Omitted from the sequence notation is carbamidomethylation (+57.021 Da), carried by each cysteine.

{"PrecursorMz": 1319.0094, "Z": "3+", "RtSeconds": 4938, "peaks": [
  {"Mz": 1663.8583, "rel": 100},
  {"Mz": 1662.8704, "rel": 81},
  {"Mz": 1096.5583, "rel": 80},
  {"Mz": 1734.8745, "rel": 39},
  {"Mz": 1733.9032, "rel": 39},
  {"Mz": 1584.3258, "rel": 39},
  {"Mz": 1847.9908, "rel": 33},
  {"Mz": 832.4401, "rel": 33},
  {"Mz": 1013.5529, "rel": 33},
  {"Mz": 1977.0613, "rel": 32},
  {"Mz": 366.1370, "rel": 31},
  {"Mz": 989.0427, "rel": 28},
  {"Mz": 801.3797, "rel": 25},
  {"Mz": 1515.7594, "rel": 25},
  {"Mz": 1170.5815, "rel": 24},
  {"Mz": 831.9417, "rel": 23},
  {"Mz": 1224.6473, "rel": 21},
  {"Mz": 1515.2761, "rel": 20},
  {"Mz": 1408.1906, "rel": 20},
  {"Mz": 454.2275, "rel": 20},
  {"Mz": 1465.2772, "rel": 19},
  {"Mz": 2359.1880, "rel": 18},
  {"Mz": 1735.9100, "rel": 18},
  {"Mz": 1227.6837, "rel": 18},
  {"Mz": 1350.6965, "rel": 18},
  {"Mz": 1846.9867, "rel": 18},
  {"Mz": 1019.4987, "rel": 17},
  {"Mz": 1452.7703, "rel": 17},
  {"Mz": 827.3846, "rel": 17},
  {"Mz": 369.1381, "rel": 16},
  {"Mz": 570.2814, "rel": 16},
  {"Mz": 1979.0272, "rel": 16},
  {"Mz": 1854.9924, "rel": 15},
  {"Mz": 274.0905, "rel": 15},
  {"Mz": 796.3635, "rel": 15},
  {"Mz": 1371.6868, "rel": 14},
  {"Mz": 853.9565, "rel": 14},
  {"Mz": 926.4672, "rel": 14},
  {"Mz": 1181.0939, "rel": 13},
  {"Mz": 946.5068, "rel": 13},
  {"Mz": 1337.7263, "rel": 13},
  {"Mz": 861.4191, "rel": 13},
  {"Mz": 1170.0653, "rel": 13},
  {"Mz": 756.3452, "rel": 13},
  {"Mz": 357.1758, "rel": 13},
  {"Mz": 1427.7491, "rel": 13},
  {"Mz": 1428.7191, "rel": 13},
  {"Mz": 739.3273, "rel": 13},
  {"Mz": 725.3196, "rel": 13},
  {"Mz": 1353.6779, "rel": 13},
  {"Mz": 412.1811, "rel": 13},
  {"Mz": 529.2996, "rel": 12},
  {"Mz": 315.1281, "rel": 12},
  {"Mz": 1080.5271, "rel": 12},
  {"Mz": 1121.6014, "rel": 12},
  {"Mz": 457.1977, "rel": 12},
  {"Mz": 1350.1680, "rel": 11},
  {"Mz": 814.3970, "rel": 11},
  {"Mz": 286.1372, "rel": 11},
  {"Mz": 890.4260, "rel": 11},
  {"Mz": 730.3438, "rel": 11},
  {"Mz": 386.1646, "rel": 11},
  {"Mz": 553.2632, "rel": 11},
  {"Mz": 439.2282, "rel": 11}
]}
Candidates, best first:
1) AIAANEADAVTLDAGLVYDAYLAPNN[Deamidated]LKPVVAEFYGSK: toss-up, 55%
2) AIAANEADAVTLDAGLVYDAYLAPNNLKPVVAEFYGSK at M+1: long shot, 5%
3) AIAANEADAVTLDAGLVYDAYLAPN[Deamidated]NLKPVVAEFYGSK: long shot, 5%
Observed mass: 3954.006 Da
Annotation for the leading candidate:
mz,ion
286.1372,DAV internal
315.1281,ANE internal
357.1758,ADAV internal
386.1646,AANE internal
454.2275,y4
553.2632,b6-NH3
570.2814,b6
730.3438,y6
739.3273,b8-NH3
756.3452,b8
801.3797,y7
827.3846,b9
832.4401,y15++
926.4672,b10
1096.5583,y10
1224.6473,y11
1337.7263,y12
1350.6965,y25++
1408.1906,y26++
1452.7703,y13
1515.2761,y28++
1663.8583,y15
1734.8745,y16
1847.9908,y17

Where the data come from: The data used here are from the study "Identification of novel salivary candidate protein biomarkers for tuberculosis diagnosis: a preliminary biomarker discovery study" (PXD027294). Sample from Homo sapiens. Digestion was done with trypsin. Precursors were fragmented using HCD; instrument: Q Exactive.